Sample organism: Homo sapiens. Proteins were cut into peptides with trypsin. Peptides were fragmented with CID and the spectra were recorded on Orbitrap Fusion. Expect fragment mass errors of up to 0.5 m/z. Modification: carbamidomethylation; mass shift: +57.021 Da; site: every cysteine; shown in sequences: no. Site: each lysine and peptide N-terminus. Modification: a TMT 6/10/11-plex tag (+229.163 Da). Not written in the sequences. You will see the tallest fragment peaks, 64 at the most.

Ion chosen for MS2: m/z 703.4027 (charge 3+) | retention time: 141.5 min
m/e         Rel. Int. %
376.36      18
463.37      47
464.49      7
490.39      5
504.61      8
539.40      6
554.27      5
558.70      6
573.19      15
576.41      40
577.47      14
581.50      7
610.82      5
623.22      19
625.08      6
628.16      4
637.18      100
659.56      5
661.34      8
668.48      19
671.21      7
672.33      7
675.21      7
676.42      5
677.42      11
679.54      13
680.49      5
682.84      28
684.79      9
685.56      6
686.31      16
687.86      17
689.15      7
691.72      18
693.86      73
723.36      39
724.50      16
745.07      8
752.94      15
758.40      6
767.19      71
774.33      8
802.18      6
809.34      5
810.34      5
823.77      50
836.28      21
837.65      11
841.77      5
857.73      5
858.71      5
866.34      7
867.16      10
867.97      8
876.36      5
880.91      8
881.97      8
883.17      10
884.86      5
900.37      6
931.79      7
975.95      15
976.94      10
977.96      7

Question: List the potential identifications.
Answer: DRPASGSPFQLFLSK
Certainty: near certain

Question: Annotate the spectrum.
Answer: {"376.36": "y1", "463.37": "y2", "576.41": "y3", "723.36": "y4", "900.37": "b7", "573.19": "b9 2+", "637.18": "b10 2+", "693.86": "b11 2+", "767.19": "b12 2+", "823.77": "b13 2+", "867.16": "b14 2+", "464.49": "y2 M+1", "577.47": "y3 M+1", "724.50": "y4 M+1"}

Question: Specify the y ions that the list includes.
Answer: y1, y2, y3 and y4.